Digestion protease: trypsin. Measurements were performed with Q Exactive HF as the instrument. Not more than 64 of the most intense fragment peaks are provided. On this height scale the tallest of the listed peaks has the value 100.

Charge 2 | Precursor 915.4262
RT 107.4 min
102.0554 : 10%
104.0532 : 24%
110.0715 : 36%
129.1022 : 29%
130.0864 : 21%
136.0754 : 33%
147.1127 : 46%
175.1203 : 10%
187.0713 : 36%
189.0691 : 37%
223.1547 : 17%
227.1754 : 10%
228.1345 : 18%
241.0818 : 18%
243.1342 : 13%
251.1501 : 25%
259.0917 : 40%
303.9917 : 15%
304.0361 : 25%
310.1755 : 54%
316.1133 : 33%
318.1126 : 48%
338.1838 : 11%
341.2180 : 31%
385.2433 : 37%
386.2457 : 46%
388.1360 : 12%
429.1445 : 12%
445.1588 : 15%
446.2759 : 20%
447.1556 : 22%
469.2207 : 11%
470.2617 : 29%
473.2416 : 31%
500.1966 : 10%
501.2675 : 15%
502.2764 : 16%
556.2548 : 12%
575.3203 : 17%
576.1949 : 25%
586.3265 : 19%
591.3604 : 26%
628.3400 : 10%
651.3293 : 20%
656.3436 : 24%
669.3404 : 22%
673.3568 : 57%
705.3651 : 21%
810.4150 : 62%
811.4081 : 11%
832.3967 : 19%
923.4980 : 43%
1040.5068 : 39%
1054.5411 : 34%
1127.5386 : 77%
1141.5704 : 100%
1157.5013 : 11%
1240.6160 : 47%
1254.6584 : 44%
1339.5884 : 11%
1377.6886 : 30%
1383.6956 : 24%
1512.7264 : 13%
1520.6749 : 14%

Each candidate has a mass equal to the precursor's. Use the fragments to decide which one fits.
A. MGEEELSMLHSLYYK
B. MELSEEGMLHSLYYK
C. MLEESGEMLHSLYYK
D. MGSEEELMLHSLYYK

Candidate A. Matched b and y ions per candidate: 18 for A, 11 for B, 11 for C and 11 for D.

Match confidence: confident
Annotation:
- imm E, 102.0554
- imm M, 104.0532
- imm H, 110.0715
- y1-H2O, 129.1022
- y1-NH3, 130.0864
- imm Y, 136.0754
- y1, 147.1127
- int(GE), 187.0713
- b2, 189.0691
- int(LH-CO), 223.1547
- int(EE-H2O), 241.0818
- int(EL), 243.1342
- int(LH), 251.1501
- int(EE), 259.0917
- y2, 310.1755
- int(GEE), 316.1133
- b3, 318.1126
- int(LHS), 338.1838
- int(EEE), 388.1360
- b4-H2O, 429.1445
- int(GEEE), 445.1588
- b4, 447.1556
- int(SMLH), 469.2207
- y3, 473.2416
- b5, 576.1949
- y4, 586.3265
- y5, 673.3568
- y6, 810.4150
- y7, 923.4980
- y8, 1054.5411
- y9, 1141.5704
- b10, 1157.5013
- y10, 1254.6584
- b12-H2O, 1339.5884
- y11, 1383.6956
- y12, 1512.7264
- b13, 1520.6749
Further peaks fit a co-eluting peptide: LLNLHISPYEIEYAR, charge 2, m/z 915.99; its peaks: y1 175.1203, b2 227.1754, b3 341.2180, b5 591.3604, y8 1040.5068, y9 1127.5386, y10 1240.6160, y11 1377.6886